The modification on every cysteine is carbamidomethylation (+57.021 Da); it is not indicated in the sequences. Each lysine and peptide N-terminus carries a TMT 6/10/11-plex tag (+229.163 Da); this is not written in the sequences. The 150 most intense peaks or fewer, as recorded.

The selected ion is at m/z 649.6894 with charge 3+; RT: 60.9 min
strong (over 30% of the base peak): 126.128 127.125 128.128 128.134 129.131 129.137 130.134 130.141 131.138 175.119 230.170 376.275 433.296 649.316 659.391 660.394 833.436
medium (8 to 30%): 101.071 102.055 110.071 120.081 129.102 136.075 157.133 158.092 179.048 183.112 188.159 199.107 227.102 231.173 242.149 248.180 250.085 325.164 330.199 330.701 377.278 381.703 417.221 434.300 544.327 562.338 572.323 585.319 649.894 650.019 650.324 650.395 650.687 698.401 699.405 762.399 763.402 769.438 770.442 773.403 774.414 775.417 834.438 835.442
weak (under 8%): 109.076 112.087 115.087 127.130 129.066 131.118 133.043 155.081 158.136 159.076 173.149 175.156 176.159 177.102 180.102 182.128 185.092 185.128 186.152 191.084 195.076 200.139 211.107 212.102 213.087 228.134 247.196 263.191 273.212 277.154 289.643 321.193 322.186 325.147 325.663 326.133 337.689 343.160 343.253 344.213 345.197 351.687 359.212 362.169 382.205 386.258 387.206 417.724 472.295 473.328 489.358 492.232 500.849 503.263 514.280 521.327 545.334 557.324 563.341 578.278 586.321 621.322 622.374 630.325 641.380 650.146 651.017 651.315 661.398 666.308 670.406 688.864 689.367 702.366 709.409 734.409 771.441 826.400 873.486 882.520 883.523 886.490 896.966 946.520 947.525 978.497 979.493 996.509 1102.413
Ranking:
1) M[+15.9949]SNALAIQVDPEGK - almost certain
Formula: C78[13C]8H145N19[15N]2O27S
Intensity explained: 64%
Bonds covered: 10 of 13
Organism: Mus musculus
Observed mass: 1946.046 Da
What each peak is: y1 (376.28), y2 (433.30), y3 (562.34), y4 (659.39), y4^2 (330.20), y5 (774.41), y6 (873.49), b3 (578.28), b5 (762.40), b6 (833.44), b7 (946.52), y3-18 (544.33), y4-18 (641.38), y4-18^2 (321.19), b3-64 (514.28), b4-64 (585.32), b5-64 (698.40), b6-64 (769.44), b7-64 (882.52), a5 (734.41), int QVD (343.16), imm Q (101.07), imm E (102.06), cleaved tag (230.17), reporter ion (126.13), reporter ion (127.13), reporter ion (127.13), reporter ion (128.13), reporter ion (128.13), reporter ion (129.13), reporter ion (129.14), reporter ion (130.13), reporter ion (130.14), reporter ion (131.14), cleaved tag+i (231.17), y4^2+i (330.70), y1+i (377.28), y2+i (434.30), y3-18+i (545.33), y3+i (563.34), b4-64+i (586.32), y4+i (660.39), y4+2i (661.40), b5-64+i (699.41), b5+i (763.40), b6-64+i (770.44), b6-64+2i (771.44), y5+i (775.42), b6+i (834.44), b6+2i (835.44), b7-64+i (883.52), b7+i (947.53)

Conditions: organism=Mus musculus. Sample conditions: material: CD4+ T cell blasts; extract: streptavidin affinity purification; mixed: p110δ-AviTag vs control pull-down, unstimulated vs TCR-stimulated. Protease used: trypsin. The instrument in this experiment was Q Exactive Plus; ions were fragmented by HCD.